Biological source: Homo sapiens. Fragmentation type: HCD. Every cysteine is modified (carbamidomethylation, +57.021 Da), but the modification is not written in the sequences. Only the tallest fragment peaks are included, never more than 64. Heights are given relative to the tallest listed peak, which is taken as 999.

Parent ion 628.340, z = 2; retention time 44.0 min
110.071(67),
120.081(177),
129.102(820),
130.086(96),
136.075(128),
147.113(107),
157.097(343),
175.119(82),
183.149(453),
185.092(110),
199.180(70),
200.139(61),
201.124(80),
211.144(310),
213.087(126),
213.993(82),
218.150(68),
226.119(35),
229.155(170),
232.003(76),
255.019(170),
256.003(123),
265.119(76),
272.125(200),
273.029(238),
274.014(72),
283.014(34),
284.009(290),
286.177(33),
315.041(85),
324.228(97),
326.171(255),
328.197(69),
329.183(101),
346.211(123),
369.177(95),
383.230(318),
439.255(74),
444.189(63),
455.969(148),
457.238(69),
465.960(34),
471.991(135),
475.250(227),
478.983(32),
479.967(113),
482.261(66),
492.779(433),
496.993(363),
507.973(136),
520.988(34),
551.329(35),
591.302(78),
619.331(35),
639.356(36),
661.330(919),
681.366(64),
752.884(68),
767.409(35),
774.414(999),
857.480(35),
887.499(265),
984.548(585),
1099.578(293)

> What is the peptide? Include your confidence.
1) GVDPIIWEQAK: 0.99

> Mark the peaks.
129.102: a2+
130.086: y1-NH3+
147.113: y1+
157.097: b2+
183.149: int. PI-CO
185.092: int. DP-CO
200.139: y2-H2O+
201.124: y2-NH3+
211.144: int. PI
213.087: int. DP
218.150: y2+
272.125: b3+
324.228: int. PII
326.171: int. DPI
328.197: y3-H2O+
329.183: y3-NH3+
346.211: y3+
369.177: b4+
439.255: int. DPII
444.189: int. WEQ
457.238: y4-H2O+
475.250: y4+
482.261: b5+
492.779: y8++
619.331: prec-H2O++
661.330: y5+
767.409: int. PIIWEQ
774.414: y6+
887.499: y7+
984.548: y8+
1099.578: y9+

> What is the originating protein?
Nucleoporin p54 (NUP54, Q7Z3B4), residues 303 to 313.

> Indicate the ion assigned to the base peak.
The peak at m/z 774.414 is assigned to y6+, which represents the last 6 residues (IWEQAK), charge 1+.